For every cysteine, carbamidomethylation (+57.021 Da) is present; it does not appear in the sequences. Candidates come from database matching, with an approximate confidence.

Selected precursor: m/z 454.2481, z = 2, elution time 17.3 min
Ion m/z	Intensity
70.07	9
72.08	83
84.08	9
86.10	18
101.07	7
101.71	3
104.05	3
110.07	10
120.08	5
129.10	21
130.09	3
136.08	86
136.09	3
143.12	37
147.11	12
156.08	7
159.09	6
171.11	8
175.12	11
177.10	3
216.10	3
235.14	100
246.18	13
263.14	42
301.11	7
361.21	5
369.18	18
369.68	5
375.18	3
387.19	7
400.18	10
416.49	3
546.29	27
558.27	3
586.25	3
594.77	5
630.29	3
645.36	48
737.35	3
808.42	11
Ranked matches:
1. VYVGQDVK 99%
PTMs: none; Formula: C41H66N10O13; Theoretical neutral mass: 906.4811 Da; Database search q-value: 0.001; Taxon: Psylliodes chrysocephalus; Neutral mass: 906.482 Da; Residues the ladder does not order: G4-Q5
Peak assignments:
imm(V)	72.08
imm(K-NH3)	84.08
imm(Q)	101.07
y1-H2O	129.10
y1-NH3	130.09
imm(Y)	136.08
y1	147.11
a2	235.14
y2	246.18
b2	263.14
GQD internal	301.11
y3	361.21
VGQD internal	400.18
y5	546.29
y6	645.36
y7	808.42

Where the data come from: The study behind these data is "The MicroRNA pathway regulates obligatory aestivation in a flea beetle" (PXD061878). Organism(s): Psylliodes chrysocephalus. Sample details: material: whole body, adult females (pool of 4). Digestion: trypsin. Mass spectrometer Q Exactive, fragmentation HCD.